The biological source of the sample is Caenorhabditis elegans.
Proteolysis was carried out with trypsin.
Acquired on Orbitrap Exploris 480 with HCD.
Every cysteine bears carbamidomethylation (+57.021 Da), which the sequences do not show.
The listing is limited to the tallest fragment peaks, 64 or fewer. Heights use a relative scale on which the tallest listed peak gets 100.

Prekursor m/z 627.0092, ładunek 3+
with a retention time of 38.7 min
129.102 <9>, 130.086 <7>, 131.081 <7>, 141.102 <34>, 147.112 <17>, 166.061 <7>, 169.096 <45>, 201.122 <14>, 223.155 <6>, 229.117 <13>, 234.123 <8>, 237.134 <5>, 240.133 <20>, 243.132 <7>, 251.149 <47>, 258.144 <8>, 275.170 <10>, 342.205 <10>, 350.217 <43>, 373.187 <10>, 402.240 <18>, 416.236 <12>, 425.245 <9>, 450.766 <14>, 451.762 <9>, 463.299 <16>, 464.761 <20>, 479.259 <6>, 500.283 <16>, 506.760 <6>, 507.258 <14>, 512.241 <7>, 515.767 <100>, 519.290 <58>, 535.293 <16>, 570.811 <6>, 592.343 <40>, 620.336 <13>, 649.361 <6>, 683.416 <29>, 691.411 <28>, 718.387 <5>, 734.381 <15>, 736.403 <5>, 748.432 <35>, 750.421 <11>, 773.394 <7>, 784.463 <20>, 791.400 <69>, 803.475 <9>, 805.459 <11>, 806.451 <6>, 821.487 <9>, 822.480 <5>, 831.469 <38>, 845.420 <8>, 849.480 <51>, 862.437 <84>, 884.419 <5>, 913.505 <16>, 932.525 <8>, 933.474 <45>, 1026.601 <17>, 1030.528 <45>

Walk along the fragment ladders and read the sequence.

The precursor appears at m/z 627.0092 with charge 3+; its neutral mass is 1878.006 Da.

Beginning at water plus a proton (19.018), read the y ions from the C-terminus:
y1 147.112: +128.094 = K
y2 275.170: +128.058 = Q
y4 519.290: +244.120 = a gap consistent with F + P, or L/I + M
y5 620.336: +101.046 = T
y6 734.381: +114.045 = N
y7 791.400: +57.019 = G
y8 862.437: +71.037 = A
y9 933.474: +71.037 = A
y10 1030.528: +97.054 = P
Whole peptide (MH+) minus the last y ion: 848.49 = a stretch that the mass alone does not identify

The b-ion series, read from the N-terminus, with a start of 1.007 (one proton):
b2 251.149: +250.142 = a gap consistent with H + L/I
b3 350.217: +99.068 = V
b4 463.299: +113.082 = L/I
b5 592.343: +129.044 = E
b6 691.411: +99.068 = V
b7 748.432: +57.021 = G
b8 849.480: +101.048 = T

Result: [gap 250.142]VLEVGTPAAGNT[gap 244.120]QK, incomplete where a mass is shown. L = Leu or Ile.

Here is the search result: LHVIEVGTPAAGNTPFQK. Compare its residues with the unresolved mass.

The gap of 250.142 is LH, calculated 250.143.
The gap of 244.120 is PF, calculated 244.121.
Whole peptide: calculated 1878.000 Da, measured 1878.006.

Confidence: 99%
Assigned peaks: y1-H2O 129.102 | y1-NH3 130.086 | internal PA-CO 141.102 | y1 147.112 | internal PA 169.096 | internal EV-CO 201.122 | a2 223.155 | internal EV 229.117 | internal HV 237.134 | internal PAA 240.133 | internal IE 243.132 | b2 251.149 | y2-NH3 258.144 | y2 275.170 | b3 350.217 | internal PFQ 373.187 | b8-H2O^2 416.236 | b8^2 425.245 | b4 463.299 | b9-H2O^2 464.761 | internal HVIE 479.259 | b10-H2O^2 500.283 | y10-H2O^2 506.760 | y10-NH3^2 507.258 | internal PAAGNT 512.241 | y10^2 515.767 | y4 519.290 | b5 592.343 | y5 620.336 | b6 691.411 | y6 734.381 | b7 748.432 | y7-H2O 773.394 | y7 791.400 | a8 821.487 | b8-H2O 831.469 | b8 849.480 | y8 862.437 | y9 933.474 | y10 1030.528